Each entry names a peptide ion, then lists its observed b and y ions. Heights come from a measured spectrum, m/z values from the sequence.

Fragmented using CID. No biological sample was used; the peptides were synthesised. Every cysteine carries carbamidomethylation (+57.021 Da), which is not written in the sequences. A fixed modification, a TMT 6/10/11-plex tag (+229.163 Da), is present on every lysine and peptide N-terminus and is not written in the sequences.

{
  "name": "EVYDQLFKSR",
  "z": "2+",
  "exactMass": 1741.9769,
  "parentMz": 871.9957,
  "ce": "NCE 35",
  "m_z": [359.213, 458.281, 504.314, 561.827, 619.409, 621.345, 643.359, 692.893, 736.371, 741.424, 766.477, 784.940, 864.430, 879.561, 977.514, 1007.620, 1122.647, 1124.583, 1285.710, 1384.779, 1481.840, 1568.872],
  "height": [180, 140, 110, 20, 60, 90, 20, 240, 999, 110, 100, 110, 120, 50, 70, 839, 110, 50, 160, 110, 30, 60],
  "annotation": ["b1", "b2", "y6++", "y7++", "y3", "b3", "y8++", "y9++", "b4", "b8++", "y4", "b9++", "b5", "y5", "b6", "y6", "y7", "b7", "y8", "y9", "b8", "b9"]
}

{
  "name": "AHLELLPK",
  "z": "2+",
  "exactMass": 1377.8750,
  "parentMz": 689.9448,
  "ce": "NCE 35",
  "m_z": [301.207, 340.700, 376.276, 397.242, 438.266, 473.328, 539.845, 551.350, 586.413, 680.393, 699.497, 793.477, 828.539, 906.561, 941.623, 1003.614, 1078.682],
  "height": [140, 10, 170, 10, 180, 999, 50, 180, 180, 230, 100, 350, 200, 500, 130, 40, 90],
  "annotation": ["b1", "b4++", "y1", "b5++", "b2", "y2", "y7++", "b3", "y3", "b4", "y4", "b5", "y5", "b6", "y6", "b7", "y7"]
}

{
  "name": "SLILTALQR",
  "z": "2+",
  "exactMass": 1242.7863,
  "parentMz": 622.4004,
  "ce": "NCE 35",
  "m_z": [175.119, 303.178, 317.202, 416.262, 430.286, 487.299, 543.370, 588.346, 656.454, 701.430, 757.502, 814.515, 828.539, 927.599, 941.623, 1069.682],
  "height": [40, 50, 430, 80, 659, 180, 999, 400, 629, 819, 490, 709, 839, 539, 569, 340],
  "annotation": ["y1", "y2", "b1", "y3", "b2", "y4", "b3", "y5", "b4", "y6", "b5", "y7", "b6", "y8", "b7", "b8"]
}

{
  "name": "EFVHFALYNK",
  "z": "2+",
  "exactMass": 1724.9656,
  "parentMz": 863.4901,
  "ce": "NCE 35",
  "m_z": [359.213, 376.276, 445.242, 480.761, 490.319, 492.789, 506.281, 537.303, 561.319, 605.350, 610.853, 618.834, 653.382, 675.856, 684.387, 742.409, 766.466, 837.503, 889.477, 960.514, 984.572, 1073.598, 1121.630, 1220.699, 1236.661, 1350.704, 1367.767],
  "height": [350, 290, 30, 20, 320, 10, 759, 30, 60, 899, 10, 20, 599, 40, 100, 779, 490, 969, 460, 470, 869, 400, 999, 250, 170, 190, 250],
  "annotation": ["b1", "y1", "b5++", "b6++", "y2", "y6++", "b2", "b7++", "y7++", "b3", "y8++", "b8++", "y3", "b9++", "y9++", "b4", "y4", "y5", "b5", "b6", "y6", "b7", "y7", "y8", "b8", "b9", "y9"]
}

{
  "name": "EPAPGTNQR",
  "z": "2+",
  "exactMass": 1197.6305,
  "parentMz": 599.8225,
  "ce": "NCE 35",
  "m_z": [175.119, 303.178, 336.675, 359.213, 417.220, 456.266, 518.268, 527.303, 575.290, 624.355, 672.342, 681.377, 743.379, 782.425, 840.432, 896.468, 1024.526],
  "height": [40, 30, 30, 490, 10, 40, 80, 300, 50, 10, 120, 30, 20, 40, 999, 50, 90],
  "annotation": ["y1", "y2", "y6++", "b1", "y3", "b2", "y4", "b3", "y5", "b4", "y6", "b5", "y7", "b6", "y8", "b7", "b8"]
}

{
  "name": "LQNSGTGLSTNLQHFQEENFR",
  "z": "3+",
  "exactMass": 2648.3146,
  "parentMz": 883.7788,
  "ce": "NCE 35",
  "m_z": [322.187, 343.254, 436.230, 471.313, 485.225, 553.754, 565.273, 585.356, 617.784, 672.388, 674.326, 694.315, 729.409, 731.347, 781.871, 822.374, 825.387, 830.457, 840.947, 887.478, 910.440, 914.481, 960.964, 969.442, 978.510, 989.474, 1000.562, 1032.990, 1043.032, 1087.594, 1090.012, 1106.501, 1107.553, 1154.041, 1164.574, 1188.642, 1234.560, 1238.109, 1302.685, 1347.644, 1415.769, 1461.687, 1543.828, 1562.735, 1649.767],
  "height": [33, 117, 133, 150, 50, 300, 216, 166, 67, 150, 117, 250, 117, 117, 133, 516, 200, 350, 533, 283, 83, 216, 100, 999, 233, 50, 516, 67, 300, 216, 216, 916, 733, 67, 166, 117, 333, 250, 166, 83, 117, 50, 233, 50, 33],
  "annotation": ["y2", "b1", "y3", "b2", "y7++", "y8++", "y4", "b3", "y9++", "b4", "y10++", "y5", "b5", "y11++", "y12++", "y6", "y13++", "b6", "b14++", "b7", "y15++", "b15++", "y16++", "y7", "b16++", "y17++", "b8", "y18++", "b17++", "b9", "y19++", "y8", "b18++", "y20++", "b19++", "b10", "y9", "b20++", "b11", "y10", "b12", "y11", "b13", "y12", "y13"]
}